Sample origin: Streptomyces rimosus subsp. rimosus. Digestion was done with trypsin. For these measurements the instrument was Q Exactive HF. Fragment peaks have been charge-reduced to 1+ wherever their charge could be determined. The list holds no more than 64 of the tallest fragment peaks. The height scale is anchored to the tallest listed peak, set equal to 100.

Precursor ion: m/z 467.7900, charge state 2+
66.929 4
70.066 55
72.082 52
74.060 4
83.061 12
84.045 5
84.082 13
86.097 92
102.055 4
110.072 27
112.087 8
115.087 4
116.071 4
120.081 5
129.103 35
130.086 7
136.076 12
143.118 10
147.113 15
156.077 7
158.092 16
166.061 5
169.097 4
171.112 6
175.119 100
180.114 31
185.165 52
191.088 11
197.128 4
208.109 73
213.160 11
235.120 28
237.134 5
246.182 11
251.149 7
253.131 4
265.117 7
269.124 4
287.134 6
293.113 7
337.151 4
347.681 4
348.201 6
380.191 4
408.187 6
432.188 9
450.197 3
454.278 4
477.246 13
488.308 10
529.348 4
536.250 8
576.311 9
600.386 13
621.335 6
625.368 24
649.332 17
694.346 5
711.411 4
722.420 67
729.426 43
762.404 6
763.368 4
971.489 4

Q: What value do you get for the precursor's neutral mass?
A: Multiplying (m/z − 1.00728) by 2 gives a neutral mass of 933.565 Da.

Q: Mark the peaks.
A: y1 at 147.113, y2 at 246.182, y4 at 488.308, y5 at 625.368, y6 at 722.420, b2 at 213.160, y1-H2O at 129.103, y1-NH3 at 130.086, a2 at 185.165, int PH at 235.120, int HI at 251.149, int LPH at 348.201, int HIE at 380.191, int PHIE at 477.246, int PHIEV at 576.311, imm. P at 70.066, imm. V at 72.082, imm. E-H2O at 84.045, imm. K-NH3 at 84.082, imm. L/I at 86.097, imm. E at 102.055, imm. H at 110.072

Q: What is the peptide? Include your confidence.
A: VLPHIEVK
Probability: 0.95

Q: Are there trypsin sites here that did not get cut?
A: There are none.

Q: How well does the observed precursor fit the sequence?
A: Theoretical m/z 467.7897; mass error +0.7 ppm.

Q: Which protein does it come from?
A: Long-chain-fatty-acid--CoA ligase (fadD, A0ABY3YXM3), residues 379 to 386.